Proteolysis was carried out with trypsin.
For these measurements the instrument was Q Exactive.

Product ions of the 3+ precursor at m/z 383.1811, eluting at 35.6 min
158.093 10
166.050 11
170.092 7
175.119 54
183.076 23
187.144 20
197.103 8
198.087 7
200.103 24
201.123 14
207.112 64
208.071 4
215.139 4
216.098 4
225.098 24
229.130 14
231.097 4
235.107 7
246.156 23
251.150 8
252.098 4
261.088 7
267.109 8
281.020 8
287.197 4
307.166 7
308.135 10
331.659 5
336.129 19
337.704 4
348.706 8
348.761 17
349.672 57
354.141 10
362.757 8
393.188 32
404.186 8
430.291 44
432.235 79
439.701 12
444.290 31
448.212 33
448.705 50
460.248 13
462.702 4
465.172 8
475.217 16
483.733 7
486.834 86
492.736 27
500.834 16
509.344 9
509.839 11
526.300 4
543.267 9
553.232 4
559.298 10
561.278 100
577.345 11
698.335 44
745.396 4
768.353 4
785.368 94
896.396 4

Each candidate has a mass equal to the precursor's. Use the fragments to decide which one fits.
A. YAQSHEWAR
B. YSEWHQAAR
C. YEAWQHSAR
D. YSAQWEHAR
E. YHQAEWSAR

A

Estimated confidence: 99%
Identified fragments:
158.093: y1-NH3
175.119: y1
197.103: internal-SH-CO
198.087: internal-QS-H2O
200.103: internal-AQ
207.112: a2
216.098: internal-QS
225.098: internal-SH
229.130: y2-NH3
235.107: b2
246.156: y2
267.109: internal-HE
336.129: internal-SHE-H2O
349.672: y5++
354.141: internal-SHE
393.188: y6++
432.235: y3
448.212: y7-H2O++
448.705: y7-NH3++
483.733: y8-H2O++
492.736: y8++
543.267: y4-H2O
561.278: y4
698.335: y5
785.368: y6
896.396: y7-NH3